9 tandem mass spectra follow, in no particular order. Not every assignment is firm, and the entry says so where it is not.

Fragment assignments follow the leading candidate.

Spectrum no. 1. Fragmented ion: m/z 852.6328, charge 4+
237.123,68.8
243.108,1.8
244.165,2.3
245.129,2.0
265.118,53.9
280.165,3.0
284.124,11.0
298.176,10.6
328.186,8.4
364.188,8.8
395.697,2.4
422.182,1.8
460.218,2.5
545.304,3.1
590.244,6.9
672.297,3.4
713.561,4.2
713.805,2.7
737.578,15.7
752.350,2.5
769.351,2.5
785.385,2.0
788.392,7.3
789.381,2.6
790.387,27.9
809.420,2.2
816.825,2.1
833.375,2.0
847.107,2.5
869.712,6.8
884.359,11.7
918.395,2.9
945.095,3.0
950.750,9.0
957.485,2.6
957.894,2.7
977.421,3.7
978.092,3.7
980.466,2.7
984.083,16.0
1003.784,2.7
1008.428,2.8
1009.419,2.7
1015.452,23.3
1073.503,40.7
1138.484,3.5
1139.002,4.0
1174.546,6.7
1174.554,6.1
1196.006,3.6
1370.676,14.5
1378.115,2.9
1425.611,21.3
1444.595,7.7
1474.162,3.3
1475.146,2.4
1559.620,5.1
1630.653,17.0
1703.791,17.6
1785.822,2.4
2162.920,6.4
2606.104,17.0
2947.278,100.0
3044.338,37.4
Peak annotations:
- 2947.28: y24
- 237.12: a2
- 265.12: b2
- 3044.34: y25
- 1015.45: y25+++
- 1425.61: y23++
- 1630.65: y13
- 2606.10: y21
- 884.36: y14++
- 950.75: y23+++
- 364.19: b3
- 788.39: y6
- 2162.92: y17
- 1559.62: y12
- 1139.00: b19++
- 1196.01: y19++
- 1138.48: y18++
- 672.30: internal PPFSQD
- 1474.16: y24++
- 545.30: y4
- 918.40: y22+++
- 1008.43: y16++
- 957.89: y15++
- 460.22: internal PFSQ
- 245.13: internal PF
- 243.11: internal QN
Candidate: TYVPPPFSQDLFTFHADMC[Carbamidomethyl]QSQNEELQR with a sodium ion in place of a proton (+21.982 Da) (unlocalised), 90%

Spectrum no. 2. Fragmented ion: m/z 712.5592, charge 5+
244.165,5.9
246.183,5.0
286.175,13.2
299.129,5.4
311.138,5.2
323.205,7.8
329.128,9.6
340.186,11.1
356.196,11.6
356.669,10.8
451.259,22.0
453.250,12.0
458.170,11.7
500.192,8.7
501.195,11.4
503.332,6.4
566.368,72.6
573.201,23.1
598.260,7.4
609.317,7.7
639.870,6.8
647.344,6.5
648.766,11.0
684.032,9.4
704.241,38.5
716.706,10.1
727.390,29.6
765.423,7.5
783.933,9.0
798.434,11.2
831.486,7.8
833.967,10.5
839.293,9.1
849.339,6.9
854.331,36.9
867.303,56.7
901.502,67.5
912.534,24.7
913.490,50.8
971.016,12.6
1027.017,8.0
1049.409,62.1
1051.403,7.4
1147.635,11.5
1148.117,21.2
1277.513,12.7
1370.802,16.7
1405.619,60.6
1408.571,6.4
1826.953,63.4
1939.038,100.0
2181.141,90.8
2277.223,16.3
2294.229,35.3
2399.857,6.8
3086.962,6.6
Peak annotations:
- 1939.04: y16
- 2181.14: y18
- 901.50: y8
- 1049.41: b9-H2O
- 867.30: b7
- 913.49: y15++
- 704.24: b6
- 2294.23: y19
- 727.39: y12++
- 573.20: internal PC[Carbamidomethyl]AED
- 451.26: y8++
- 2277.22: y19-NH3
- 286.18: internal SVV
- 458.17: internal PC[Carbamidomethyl]AE
- 1147.64: y19++
- 798.43: y20+++
- 329.13: internal PC[Carbamidomethyl]A
- 783.93: y13++
- 609.32: y15+++
- 765.42: y19+++
- 503.33: y4
Candidate: MPC[Carbamidomethyl]AEDYLSVVLNQLC[Carbamidomethyl]VLH[Carbamidomethyl]EKTPVSDRVTK, 20% / MPC[Carbamidomethyl]AEDYLSVVLNQLC[Carbamidomethyl]VLHEK[Carbamidomethyl]TPVSDRVTK, 10% / MPC[Carbamidomethyl]AEDYLSVVLNQLC[Carbamidomethyl]VLHE[Carbamidomethyl]KTPVSDRVTK, 5%

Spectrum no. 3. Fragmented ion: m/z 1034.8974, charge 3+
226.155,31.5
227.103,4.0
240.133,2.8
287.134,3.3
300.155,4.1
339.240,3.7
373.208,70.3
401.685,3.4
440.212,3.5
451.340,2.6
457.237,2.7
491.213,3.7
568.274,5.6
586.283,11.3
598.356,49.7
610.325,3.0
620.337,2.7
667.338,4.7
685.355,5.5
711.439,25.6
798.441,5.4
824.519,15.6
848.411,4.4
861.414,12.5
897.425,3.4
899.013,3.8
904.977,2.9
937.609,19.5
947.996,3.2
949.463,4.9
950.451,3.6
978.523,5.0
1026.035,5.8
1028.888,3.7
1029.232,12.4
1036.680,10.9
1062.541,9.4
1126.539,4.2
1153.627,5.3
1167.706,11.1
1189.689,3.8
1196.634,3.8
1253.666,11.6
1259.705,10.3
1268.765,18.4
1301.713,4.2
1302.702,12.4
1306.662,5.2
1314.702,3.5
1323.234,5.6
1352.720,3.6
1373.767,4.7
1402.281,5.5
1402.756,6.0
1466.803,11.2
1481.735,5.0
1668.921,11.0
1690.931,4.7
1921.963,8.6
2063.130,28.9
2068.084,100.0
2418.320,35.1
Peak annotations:
- 373.21: y3
- 598.36: y5
- 2418.32: y21
- 226.16: internal PK
- 711.44: y6
- 937.61: y8
- 1268.77: y11
- 824.52: y7
- 861.41: b16++
- 1029.23: parent-NH3+++
- 586.28: b6
- 1466.80: y26++
- 1167.71: y10
- 1668.92: y15
- 1036.68: y9
- 1062.54: b10
- 568.27: b6-H2O
- 1323.23: y23++
- 1402.28: y25++
- 685.36: b7
- 798.44: b8
- 1306.66: b12
- 949.46: b9
- 1373.77: y24++
- 667.34: b7-H2O
- 1301.71: b24++
- 300.16: b3
- 227.10: internal PE
- 1196.63: b22++
- 899.01: y16++
- 339.24: internal LPK
- 1028.89: parent-H2O+++
- 1314.70: y23-NH3++
- 440.21: b5-H2O
- 287.13: internal GTQ
Candidate: VAEGTQVLELPFKGDDITMVLILPKPEK plus a sodium ion in place of a proton (+21.982 Da), site not determined, 90%

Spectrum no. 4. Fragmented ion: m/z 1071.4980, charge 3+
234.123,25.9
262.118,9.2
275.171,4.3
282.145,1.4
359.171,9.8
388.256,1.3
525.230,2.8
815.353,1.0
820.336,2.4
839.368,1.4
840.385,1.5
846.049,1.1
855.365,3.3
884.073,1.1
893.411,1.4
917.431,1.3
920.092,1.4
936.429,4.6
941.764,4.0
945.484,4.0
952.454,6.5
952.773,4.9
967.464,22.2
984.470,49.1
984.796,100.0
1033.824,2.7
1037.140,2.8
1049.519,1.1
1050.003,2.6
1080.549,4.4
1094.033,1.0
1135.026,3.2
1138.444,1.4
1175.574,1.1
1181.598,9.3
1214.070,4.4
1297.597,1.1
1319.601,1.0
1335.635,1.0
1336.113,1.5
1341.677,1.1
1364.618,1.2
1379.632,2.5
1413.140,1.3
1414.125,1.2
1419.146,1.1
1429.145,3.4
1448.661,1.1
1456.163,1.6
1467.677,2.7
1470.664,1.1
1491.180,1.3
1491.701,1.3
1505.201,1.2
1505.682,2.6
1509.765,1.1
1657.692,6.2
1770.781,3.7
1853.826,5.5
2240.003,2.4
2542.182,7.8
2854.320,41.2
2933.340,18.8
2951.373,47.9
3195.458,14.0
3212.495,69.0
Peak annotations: nothing assigned
Candidate: no peptide assigned

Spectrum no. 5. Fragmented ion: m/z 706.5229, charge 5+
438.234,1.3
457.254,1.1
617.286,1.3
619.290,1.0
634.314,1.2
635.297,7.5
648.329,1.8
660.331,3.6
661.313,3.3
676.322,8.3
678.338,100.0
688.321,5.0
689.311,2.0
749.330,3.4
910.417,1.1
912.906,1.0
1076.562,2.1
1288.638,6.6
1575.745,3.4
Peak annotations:
- 1288.64: b10
- 1575.75: b13
- 1076.56: b8
- 438.23: y4
- 910.42: b15++
- 457.25: b7++
- 912.91: y16++
Candidate: FRRPDIQYPDATDEDITSHMESEELN[Deamidated]GAYK, 50%

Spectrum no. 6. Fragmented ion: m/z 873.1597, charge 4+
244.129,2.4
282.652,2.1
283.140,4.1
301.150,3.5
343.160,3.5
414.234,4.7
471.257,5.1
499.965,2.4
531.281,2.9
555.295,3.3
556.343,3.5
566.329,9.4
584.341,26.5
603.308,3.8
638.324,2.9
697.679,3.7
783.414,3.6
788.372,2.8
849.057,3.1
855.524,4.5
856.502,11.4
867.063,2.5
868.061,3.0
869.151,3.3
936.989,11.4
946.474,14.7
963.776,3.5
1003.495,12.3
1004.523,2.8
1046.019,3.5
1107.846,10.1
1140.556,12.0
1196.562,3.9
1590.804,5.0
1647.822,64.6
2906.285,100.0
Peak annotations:
- 2906.29: y25
- 1647.82: y14
- 584.34: b6
- 946.47: y7
- 1003.50: y8
- 1140.56: y9
- 936.99: y16++
- 566.33: b6-H2O
- 471.26: b5
- 414.23: internal GDKL
- 783.41: y6
- 556.34: a6
- 343.16: b4
- 301.15: internal GDK
- 555.30: y4
- 244.13: internal DK
Candidate: AVGDKLPEC[Carbamidomethyl]EADDGC[Carbamidomethyl]PKPPEIAHGYVEH[Carbamidomethyl]SVR, 35%

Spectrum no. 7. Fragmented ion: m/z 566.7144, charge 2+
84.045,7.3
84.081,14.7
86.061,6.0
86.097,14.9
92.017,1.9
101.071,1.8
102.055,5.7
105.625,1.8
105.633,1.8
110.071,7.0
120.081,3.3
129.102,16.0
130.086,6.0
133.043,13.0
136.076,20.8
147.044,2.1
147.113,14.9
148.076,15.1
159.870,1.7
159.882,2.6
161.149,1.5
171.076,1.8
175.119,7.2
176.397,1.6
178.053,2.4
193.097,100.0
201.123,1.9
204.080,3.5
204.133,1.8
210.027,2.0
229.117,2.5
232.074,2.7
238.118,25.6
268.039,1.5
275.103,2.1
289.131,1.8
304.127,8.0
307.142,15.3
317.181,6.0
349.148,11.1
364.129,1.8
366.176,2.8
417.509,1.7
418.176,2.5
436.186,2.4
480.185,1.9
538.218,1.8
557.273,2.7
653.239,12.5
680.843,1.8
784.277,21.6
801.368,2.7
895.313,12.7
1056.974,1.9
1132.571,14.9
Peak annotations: nothing assigned
Candidate: no peptide assigned

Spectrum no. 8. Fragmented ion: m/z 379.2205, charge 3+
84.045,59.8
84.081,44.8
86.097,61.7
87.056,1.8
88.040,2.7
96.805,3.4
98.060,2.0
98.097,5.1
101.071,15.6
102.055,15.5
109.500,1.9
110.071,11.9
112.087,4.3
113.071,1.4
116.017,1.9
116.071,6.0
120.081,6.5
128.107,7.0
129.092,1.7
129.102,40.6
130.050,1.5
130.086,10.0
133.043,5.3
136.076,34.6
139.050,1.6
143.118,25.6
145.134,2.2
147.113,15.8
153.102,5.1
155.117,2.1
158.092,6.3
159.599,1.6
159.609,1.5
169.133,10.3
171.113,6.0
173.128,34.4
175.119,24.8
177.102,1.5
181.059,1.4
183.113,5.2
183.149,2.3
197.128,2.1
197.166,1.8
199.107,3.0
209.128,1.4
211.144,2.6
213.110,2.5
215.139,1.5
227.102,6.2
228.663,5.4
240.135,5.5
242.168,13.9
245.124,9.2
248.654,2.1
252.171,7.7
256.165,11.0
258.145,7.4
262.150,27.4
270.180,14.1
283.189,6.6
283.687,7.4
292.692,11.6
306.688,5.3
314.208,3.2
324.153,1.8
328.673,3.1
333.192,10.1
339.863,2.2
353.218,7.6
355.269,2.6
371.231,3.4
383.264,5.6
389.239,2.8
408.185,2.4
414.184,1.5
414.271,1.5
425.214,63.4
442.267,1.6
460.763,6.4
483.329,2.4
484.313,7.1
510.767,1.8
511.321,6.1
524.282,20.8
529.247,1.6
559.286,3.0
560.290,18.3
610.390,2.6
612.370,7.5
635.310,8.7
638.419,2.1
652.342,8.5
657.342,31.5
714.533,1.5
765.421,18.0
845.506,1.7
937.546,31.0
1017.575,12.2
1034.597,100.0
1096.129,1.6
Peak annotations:
- 86.10: imm. L/I
- 84.05: imm. E-H2O
- 84.08: imm. K-NH3
- 136.08: imm. Y
- 262.15: y3++
- 175.12: y1
- 765.42: y5
- 102.06: a1
- 635.31: y4-NH3
- 652.34: y4
- 353.22: b3-H2O
- 258.15: b2
- 484.31: b4
- 158.09: y1-NH3
- 240.14: b2-H2O
- 112.09: imm. R-NH3
- 371.23: b3
- 355.27: internal KIL
Candidate: EKILEYK[Carbamidomethyl]R, 50% / EKILE[Carbamidomethyl]YKR, 5%

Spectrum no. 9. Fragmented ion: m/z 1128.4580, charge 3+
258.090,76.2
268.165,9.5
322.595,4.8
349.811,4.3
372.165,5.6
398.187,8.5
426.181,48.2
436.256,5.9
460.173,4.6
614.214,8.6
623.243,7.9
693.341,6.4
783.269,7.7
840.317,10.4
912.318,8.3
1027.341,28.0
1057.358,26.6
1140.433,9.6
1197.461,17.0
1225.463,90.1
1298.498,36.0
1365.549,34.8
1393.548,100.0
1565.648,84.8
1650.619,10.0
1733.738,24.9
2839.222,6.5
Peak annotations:
- 1393.55: b13
- 1225.46: b11
- 1565.65: y14
- 258.09: internal PC[Carbamidomethyl]
- 426.18: internal C[Carbamidomethyl]PAP
- 1298.50: y11
- 1365.55: a13
- 1027.34: y8
- 1057.36: b9
- 1733.74: y16
- 1197.46: a11
- 840.32: b7
- 1650.62: b15
- 1140.43: y9
- 268.17: internal PGI
- 614.21: b5
- 912.32: y7
- 623.24: y5
- 783.27: y6
- 436.26: internal PAPGI
Candidate: C[Pyro-carbamidomethyl]GPC[Carbamidomethyl]RPEGC[Carbamidomethyl]PAPAPC[Carbamidomethyl]PAPGISALDEC[Carbamidomethyl]GC[Carbamidomethyl]C[Carbamidomethyl]AR, 35%

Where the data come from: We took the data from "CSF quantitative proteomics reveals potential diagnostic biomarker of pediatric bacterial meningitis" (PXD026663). This one is from Homo sapiens. Proteolytic enzyme: trypsin. The mass spectrometer was Q Exactive. Fragment m/z values are singly charged equivalents where a charge could be assigned, and as recorded otherwise.